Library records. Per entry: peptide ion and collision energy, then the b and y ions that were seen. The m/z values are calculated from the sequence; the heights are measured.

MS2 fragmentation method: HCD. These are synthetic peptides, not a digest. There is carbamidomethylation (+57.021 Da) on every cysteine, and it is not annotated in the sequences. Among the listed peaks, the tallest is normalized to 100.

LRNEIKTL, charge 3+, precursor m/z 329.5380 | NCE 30
BEGIN PEAKS
132.102   43 = y1;
233.150   34 = y2;
270.192   39 = b2;
361.245   60 = y3;
384.235   48 = b3;
428.256   18 = b7^2;
513.278   100 = b4
END PEAKS

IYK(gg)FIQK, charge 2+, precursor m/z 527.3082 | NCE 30
BEGIN PEAKS
147.113   100 = y1;
275.171   84 = y2;
277.155   3 = b2;
388.255   59 = y3;
519.293   48 = b3;
535.324   85 = y4;
666.361   62 = b4;
779.445   71 = b5;
907.504   28 = b6
END PEAKS

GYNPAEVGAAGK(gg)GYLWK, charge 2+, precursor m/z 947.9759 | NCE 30
BEGIN PEAKS
147.113   10 = y1;
221.092   26 = b2;
333.192   28 = y2;
335.135   23 = b3;
432.188   9 = b4;
446.276   13 = y3;
503.225   6 = b5;
582.812   2 = y10^2;
609.340   8 = y4;
632.267   17 = b6;
666.361   27 = y5;
696.867   3 = y12^2;
731.336   13 = b7;
780.912   51 = y14^2;
788.357   3 = b8;
837.934   5 = y15^2;
859.394   5 = b9;
908.499   8 = y6;
965.520   41 = y7;
1036.557   34 = y8;
1107.595   19 = y9;
1164.616   100 = y10;
1229.591   5 = b12;
1263.684   44 = y11;
1392.727   20 = y12;
1463.764   8 = y13;
1560.817   18 = y14
END PEAKS